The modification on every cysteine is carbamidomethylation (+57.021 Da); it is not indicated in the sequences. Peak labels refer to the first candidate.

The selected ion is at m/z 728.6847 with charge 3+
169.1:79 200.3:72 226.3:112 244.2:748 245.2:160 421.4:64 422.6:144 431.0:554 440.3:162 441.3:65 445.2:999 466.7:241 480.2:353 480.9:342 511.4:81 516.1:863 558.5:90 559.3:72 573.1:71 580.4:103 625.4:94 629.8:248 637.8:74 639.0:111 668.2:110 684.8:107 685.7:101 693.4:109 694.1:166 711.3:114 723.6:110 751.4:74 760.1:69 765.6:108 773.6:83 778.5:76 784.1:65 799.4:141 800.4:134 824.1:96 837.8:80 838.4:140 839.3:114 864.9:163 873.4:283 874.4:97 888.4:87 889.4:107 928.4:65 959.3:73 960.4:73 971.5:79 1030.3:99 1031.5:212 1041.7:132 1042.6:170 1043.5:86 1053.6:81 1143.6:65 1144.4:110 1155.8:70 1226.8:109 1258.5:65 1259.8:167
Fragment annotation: y2 +PK (244.2), y4 +PV (440.3), y5 +A (511.4), y7 +CQ (799.4), y9 +NQ (1041.7), b5 (580.4), b7 +GN (751.4), b8 +H (888.4), b8²⁺ (445.2), b9 +A (959.3), b9²⁺ (480.2), b10 +A (1030.3), b11 +I (1143.6), b12²⁺ +N (629.8), b13²⁺ +Q (693.4), b14²⁺ +C (773.6), b15²⁺ +Q (837.8), y2-H2O (226.3), b10²⁺ or b14³⁺ (516.1), y4+i (441.3)
Peptide call: [Gln->pyro-Glu]-QSPFHGNHAAINQCQAPVPK [confident, 99%]
PTMs: cyclisation to pyroglutamate on the N-terminus
Elemental formula: C95H142N30O28S
Taxon: Homo sapiens
Order not fixed by the main ion series: Q1-H5, G6-N7, P17-V18, P19-K20

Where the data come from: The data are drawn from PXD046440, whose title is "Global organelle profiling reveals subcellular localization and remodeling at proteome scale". Organisms in this study: Homo sapiens and Human coronavirus OC43. Conditions of this sample: strain: HEK293; material: cells. The protease here was trypsin. Mass spectrometer Orbitrap Fusion Lumos, fragmentation HCD. Expect fragment mass errors of up to 0.5 m/z.